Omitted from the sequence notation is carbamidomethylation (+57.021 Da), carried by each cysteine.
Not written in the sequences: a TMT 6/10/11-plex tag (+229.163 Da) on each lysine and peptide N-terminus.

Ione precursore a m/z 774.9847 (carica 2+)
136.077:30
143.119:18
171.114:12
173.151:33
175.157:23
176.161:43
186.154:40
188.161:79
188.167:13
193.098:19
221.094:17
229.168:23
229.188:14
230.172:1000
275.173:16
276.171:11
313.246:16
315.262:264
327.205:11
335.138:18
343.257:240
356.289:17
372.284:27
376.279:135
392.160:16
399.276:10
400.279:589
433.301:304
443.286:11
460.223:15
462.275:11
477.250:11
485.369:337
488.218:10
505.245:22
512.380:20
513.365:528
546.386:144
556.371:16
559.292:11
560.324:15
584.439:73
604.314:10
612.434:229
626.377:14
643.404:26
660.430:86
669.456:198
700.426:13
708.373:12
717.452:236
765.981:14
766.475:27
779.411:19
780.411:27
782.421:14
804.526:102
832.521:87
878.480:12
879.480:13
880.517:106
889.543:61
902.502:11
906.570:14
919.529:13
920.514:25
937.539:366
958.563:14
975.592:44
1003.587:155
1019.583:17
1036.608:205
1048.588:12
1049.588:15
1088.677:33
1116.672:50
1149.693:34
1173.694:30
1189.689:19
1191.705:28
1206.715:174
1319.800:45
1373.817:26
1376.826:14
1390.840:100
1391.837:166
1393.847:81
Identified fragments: 136.08: imm Y, 143.12: internal GI-CO, 171.11: internal GI, 193.10: internal GY-CO, 221.09: internal GY, 230.17: whole tag, 315.26: a1, 327.21: internal GIVG, 335.14: internal YGN, 343.26: b1, 372.28: a2, 376.28: y1, 392.16: internal GYGN, 400.28: b2, 433.30: y2, 485.37: a3, 513.37: b3, 546.39: y3, 584.44: a4, 612.43: b4, 643.40: y4-NH3, 660.43: y4, 669.46: b5, 700.43: y5-NH3, 717.45: y5, 765.98: p-H2O 2+, 766.48: p-NH3 2+, 804.53: a6, 832.52: b6, 880.52: y6, 889.54: b7, 920.51: y7-NH3, 937.54: y7, 975.59: a8, 1003.59: b8, 1019.58: y8-NH3, 1036.61: y8, 1088.68: a9, 1116.67: b9, 1149.69: y9, 1173.69: b10, 1189.69: y10-NH3, 1206.72: y10
Leading candidate: IGIVGYGNLGK (very high)
Calculated monoisotopic mass: 1547.9441 Da; Precursor mass error: +6.9 ppm; Explained intensity: 84%; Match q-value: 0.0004; Taxon: Desulfitobacterium hafniense

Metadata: The biological source of the sample is Desulfitobacterium hafniense DCB-2. Experimental condition: strain: DCB-2; material: cells; extract: OFF-Gel peptide fraction; fraction: 12. Protease for the digest: trypsin. Instrument: Orbitrap Fusion Lumos, HCD.